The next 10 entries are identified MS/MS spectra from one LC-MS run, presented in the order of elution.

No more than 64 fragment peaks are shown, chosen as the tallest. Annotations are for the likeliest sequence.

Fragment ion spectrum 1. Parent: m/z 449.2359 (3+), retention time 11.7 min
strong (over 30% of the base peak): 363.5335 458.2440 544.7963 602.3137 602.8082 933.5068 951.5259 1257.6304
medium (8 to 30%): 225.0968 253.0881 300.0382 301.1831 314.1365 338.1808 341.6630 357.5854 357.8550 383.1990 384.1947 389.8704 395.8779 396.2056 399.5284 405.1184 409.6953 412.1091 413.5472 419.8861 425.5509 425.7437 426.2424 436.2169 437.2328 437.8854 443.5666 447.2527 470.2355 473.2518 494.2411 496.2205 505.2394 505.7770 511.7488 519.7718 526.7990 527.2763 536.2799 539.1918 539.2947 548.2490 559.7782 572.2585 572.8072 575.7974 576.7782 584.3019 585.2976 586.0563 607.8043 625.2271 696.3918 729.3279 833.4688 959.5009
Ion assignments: 458.2440 -> y3 | 425.7437 -> y6^2 | 951.5259 -> y7 | 544.7963 -> y8^2 | 363.5335 -> y8^3 | 602.3137 -> y9^2 | 496.2205 -> b5 | 696.3918 -> y5-17 | 833.4688 -> y6-17 | 933.5068 -> y7-18 | 536.2799 -> y8-17^2 | 1257.6304 -> y10-17 | 436.2169 -> b8-17^2 | 443.5666 -> parent-17^3 | 338.1808 -> int THV
First choice: AADHTHVRPWR
Confidence: 99%

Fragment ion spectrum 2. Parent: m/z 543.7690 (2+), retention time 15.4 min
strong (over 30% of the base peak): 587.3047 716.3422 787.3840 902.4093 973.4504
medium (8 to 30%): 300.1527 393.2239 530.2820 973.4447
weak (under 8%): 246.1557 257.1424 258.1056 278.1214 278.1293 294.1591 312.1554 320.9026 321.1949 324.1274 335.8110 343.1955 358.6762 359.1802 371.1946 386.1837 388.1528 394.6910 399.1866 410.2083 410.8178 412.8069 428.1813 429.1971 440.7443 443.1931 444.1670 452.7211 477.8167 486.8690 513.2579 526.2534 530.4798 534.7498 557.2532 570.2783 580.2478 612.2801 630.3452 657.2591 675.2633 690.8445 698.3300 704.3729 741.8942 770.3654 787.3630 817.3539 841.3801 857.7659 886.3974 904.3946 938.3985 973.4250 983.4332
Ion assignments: 246.1557 -> y2 | 393.2239 -> y3 | 530.2820 -> y4 | 587.3047 -> y5 | 294.1591 -> y5^2 | 716.3422 -> y6 | 358.6762 -> y6^2 | 787.3840 -> y7 | 902.4093 -> y8 | 973.4504 -> y9 | 300.1527 -> b3 | 371.1946 -> b4 | 557.2532 -> b6 | 841.3801 -> b8 | 513.2579 -> y4-17 | 570.2783 -> y5-17 | 698.3300 -> y6-18 | 770.3654 -> y7-17 | 443.1931 -> y8-17^2 | 343.1955 -> a4 | 258.1056 -> int ADA | 324.1274 -> int EGH
First choice: LADAEGHFAR
Confidence: 99%

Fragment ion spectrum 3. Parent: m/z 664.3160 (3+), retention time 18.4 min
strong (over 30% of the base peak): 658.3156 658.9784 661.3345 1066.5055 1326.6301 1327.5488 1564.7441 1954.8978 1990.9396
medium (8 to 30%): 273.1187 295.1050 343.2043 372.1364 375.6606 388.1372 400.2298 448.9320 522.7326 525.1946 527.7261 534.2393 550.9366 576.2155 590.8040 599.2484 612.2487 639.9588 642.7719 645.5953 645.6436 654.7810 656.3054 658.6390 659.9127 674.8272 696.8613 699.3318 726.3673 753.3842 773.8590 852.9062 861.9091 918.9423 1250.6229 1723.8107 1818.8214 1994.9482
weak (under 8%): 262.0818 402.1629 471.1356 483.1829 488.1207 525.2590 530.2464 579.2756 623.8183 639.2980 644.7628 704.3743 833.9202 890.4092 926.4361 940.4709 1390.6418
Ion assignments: 343.2043 -> y3 | 400.2298 -> y4 | 1066.5055 -> y10 | 1250.6229 -> y12 | 661.3345 -> y13^2 | 696.8613 -> y14^2 | 1564.7441 -> y16 | 861.9091 -> y18^2 | 918.9423 -> y19^2 | 599.2484 -> b7 | 773.8590 -> y16-18^2 | 852.9062 -> y18-18^2 | 1818.8214 -> y19-18 | 525.1946 -> b6-17 | 658.3156 -> parent-18^3 | 658.6390 -> parent-17^3 | 1990.9396 -> parent | 273.1187 -> int NGT | 402.1629 -> int QADS | 658.9784 -> parent-17^3+i
First choice: GPNGTDGAAALQADSQHGPAR
Confidence: 90%

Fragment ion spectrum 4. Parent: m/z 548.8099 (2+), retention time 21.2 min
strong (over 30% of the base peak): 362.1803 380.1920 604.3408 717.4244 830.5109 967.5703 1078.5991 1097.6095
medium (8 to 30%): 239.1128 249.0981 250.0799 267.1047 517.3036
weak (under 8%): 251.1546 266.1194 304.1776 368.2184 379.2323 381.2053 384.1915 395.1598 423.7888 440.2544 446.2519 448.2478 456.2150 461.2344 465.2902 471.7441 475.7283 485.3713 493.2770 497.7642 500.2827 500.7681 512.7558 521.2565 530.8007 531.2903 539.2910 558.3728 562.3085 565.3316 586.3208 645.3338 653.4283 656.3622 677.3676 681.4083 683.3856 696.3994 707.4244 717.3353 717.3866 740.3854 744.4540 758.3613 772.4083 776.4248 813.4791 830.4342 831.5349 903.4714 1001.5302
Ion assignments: 517.3036 -> y4 | 604.3408 -> y5 | 717.4244 -> y6 | 830.5109 -> y7 | 967.5703 -> y8 | 267.1047 -> b2 | 380.1920 -> b3 | 493.2770 -> b4 | 500.2827 -> y4-17 | 813.4791 -> y7-17 | 249.0981 -> b2-18 | 362.1803 -> b3-18 | 776.4248 -> b7-18 | 239.1128 -> a2
First choice: EHLISTLQR
Confidence: 99%

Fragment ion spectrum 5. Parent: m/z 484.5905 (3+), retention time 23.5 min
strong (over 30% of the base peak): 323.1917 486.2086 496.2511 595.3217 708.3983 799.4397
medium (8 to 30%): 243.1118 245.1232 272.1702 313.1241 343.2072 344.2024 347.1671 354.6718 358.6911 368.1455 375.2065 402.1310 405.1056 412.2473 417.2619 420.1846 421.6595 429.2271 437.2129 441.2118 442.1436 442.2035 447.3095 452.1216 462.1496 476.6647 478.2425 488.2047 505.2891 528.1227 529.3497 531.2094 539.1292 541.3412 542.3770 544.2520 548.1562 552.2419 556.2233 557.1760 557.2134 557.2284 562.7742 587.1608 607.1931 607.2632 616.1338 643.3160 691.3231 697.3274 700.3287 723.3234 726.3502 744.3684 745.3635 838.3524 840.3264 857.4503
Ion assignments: 496.2511 -> y4 | 595.3217 -> y5 | 708.3983 -> y6 | 429.2271 -> b4 | 544.2520 -> b5 | 643.3160 -> b6 | 744.3684 -> b7 | 857.4503 -> b8 | 245.1232 -> y2-17 | 478.2425 -> y4-18 | 726.3502 -> b7-18
First choice: RQGSDVTLVAYSR
Confidence: 99%

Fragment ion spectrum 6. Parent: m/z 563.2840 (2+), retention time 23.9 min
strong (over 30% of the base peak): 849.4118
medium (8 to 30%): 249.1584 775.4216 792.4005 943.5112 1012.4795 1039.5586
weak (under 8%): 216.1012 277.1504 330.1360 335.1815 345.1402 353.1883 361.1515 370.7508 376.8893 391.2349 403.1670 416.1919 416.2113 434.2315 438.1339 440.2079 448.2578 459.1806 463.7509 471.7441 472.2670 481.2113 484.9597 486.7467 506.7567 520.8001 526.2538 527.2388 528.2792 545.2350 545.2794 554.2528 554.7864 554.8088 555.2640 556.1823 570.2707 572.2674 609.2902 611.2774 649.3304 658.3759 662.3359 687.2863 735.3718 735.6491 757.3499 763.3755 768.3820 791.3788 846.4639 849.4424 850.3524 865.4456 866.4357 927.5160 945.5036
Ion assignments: 391.2349 -> y3 | 735.3718 -> y6 | 792.4005 -> y7 | 849.4118 -> y8 | 1012.4795 -> y9 | 277.1504 -> b2 | 416.2113 -> y8-18^2 | 249.1584 -> a2 | 345.1402 -> int TNE
First choice: IYGGTNEIMK
Confidence: 99%

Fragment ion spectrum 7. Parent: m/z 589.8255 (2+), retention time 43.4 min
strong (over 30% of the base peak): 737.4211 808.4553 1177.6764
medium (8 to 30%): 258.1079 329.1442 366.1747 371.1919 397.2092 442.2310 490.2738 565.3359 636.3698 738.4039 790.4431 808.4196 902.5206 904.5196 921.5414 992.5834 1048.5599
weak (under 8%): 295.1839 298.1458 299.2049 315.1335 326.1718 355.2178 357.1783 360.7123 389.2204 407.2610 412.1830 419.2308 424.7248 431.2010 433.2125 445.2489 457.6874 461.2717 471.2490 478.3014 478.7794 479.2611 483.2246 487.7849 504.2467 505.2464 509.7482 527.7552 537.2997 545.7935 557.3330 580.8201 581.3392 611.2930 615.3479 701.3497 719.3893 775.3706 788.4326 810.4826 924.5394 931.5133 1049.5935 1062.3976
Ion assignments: 407.2610 -> y3 | 478.3014 -> y4 | 565.3359 -> y5 | 636.3698 -> y6 | 737.4211 -> y7 | 808.4553 -> y8 | 921.5414 -> y9 | 461.2717 -> y9^2 | 992.5834 -> y10 | 258.1079 -> b3 | 371.1919 -> b4 | 442.2310 -> b5 | 701.3497 -> b8 | 790.4431 -> y8-18 | 904.5196 -> y9-17 | 487.7849 -> y10-18^2 | 580.8201 -> parent-18^2 | 419.2308 -> int SALF
First choice: DAALATASALFK
Confidence: 99%

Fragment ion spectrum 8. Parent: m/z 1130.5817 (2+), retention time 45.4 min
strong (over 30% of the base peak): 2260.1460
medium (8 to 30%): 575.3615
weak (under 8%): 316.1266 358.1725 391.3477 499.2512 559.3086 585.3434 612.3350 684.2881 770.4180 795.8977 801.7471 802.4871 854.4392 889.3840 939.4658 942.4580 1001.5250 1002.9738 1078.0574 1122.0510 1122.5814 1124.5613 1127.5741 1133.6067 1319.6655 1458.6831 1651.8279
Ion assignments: 575.3615 -> y5 | 802.4871 -> y8 | 1133.6067 -> y11 | 499.2512 -> b6 | 612.3350 -> b7 | 854.4392 -> b10 | 1127.5741 -> b13 | 1458.6831 -> b16 | 1122.0510 -> parent-17^2 | 2260.1460 -> parent
First choice: ALGGEAIANGSSVTDDAGVALMIK
Confidence: 90%

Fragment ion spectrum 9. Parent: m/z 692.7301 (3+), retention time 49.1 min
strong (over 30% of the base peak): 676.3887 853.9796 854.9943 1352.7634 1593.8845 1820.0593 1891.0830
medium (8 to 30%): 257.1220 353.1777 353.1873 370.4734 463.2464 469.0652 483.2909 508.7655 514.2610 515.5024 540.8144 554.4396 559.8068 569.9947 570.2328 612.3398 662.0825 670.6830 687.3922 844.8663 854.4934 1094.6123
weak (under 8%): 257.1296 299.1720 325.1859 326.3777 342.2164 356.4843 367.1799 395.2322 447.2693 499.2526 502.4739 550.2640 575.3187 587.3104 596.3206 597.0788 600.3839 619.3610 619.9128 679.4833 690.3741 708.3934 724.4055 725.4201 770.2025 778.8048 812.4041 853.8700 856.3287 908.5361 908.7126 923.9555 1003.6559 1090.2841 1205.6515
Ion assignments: 540.8144 -> y10^2 | 676.3887 -> y12^2 | 1593.8845 -> y14 | 853.9796 -> y15^2 | 1820.0593 -> y16 | 1891.0830 -> y17 | 257.1220 -> b3 | 483.2909 -> b5 | 612.3398 -> b6 | 725.4201 -> b7 | 724.4055 -> y13-17^2 | 353.1777 -> b4-17 | 708.3934 -> b7-17 | 299.1720 -> int NAL | 514.2610 -> int ELDR
First choice: ANALIELDRPAEALPLLEK
Confidence: 90%

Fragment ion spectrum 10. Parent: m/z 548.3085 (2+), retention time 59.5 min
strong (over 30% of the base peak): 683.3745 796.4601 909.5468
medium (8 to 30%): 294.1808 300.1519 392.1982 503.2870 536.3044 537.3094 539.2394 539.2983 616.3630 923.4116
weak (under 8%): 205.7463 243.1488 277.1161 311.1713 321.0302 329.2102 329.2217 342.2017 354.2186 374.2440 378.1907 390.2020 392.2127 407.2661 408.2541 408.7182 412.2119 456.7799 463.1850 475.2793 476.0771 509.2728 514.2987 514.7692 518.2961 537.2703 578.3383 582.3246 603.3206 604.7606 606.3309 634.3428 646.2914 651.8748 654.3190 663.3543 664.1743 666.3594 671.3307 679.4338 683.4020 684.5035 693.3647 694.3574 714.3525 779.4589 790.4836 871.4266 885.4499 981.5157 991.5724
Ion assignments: 294.1808 -> y2 | 407.2661 -> y3 | 536.3044 -> y4 | 683.3745 -> y5 | 796.4601 -> y6 | 909.5468 -> y7 | 300.1519 -> b3 | 518.2961 -> y4-18 | 666.3594 -> y5-17 | 671.3307 -> b6-18 | 539.2983 -> parent-18^2 | 277.1161 -> int FE | 374.2440 -> int LLF | 390.2020 -> int LFE | 503.2870 -> int LLFE | 537.2703 -> int FEIF
First choice: DALLFEIFK
Confidence: 99%

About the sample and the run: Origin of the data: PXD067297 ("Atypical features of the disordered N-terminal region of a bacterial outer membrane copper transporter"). This one is from Caulobacter vibrioides NA1000. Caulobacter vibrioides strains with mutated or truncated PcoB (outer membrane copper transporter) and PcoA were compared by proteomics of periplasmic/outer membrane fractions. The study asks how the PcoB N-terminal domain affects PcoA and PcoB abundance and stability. Cleaved with trypsin. Spectra from timsTOF Pro.